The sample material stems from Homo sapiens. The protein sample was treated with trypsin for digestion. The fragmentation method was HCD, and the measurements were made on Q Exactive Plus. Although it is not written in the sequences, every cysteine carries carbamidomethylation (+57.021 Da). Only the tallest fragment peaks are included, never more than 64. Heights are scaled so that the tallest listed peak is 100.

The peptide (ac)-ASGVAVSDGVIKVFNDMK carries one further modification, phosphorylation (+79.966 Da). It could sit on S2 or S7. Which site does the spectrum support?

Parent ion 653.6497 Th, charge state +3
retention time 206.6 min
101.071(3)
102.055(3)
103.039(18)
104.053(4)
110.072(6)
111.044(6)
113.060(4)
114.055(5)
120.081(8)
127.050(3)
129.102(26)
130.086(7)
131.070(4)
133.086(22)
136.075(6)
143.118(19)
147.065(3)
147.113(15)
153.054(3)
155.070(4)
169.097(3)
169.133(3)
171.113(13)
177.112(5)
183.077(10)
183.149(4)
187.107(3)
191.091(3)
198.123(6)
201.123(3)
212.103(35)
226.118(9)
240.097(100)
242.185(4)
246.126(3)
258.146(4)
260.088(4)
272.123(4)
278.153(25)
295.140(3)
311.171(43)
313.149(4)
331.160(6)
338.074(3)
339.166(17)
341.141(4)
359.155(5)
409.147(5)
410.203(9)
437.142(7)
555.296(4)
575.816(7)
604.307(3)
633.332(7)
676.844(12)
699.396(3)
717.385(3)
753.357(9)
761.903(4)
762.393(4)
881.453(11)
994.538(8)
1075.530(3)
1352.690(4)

b4+ at 437.142, y12++ at 676.844 and y14++ at 761.903 can be explained by S2 but not by S7. site: S2 | peptide: (ac)-AS(ph)GVAVSDGVIKVFNDMK.

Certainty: confident, 99%
Peak annotations:
104.053 → immonium M
114.055 → b1+
120.081 → immonium F
129.102 → y1-H2O+
130.086 → y1-NH3+
143.118 → internal-VA-CO
147.113 → y1+
169.097 → internal-VS-H2O
171.113 → internal-VA
183.077 → b2-H3PO4+
187.107 → internal-VS
240.097 → b3-H3PO4+
242.185 → internal-IK
258.146 → internal-AVS
260.088 → internal-SDG
272.123 → internal-DGV
278.153 → y2+
338.074 → b3+
339.166 → b4-H3PO4+
359.155 → internal-VSDG
409.147 → a4+
410.203 → b5-H3PO4+
437.142 → b4+
575.816 → y10++
633.332 → y11++
676.844 → y12++
753.357 → y6+
761.903 → y14++
881.453 → y7+
994.538 → y8+
1352.690 → y12+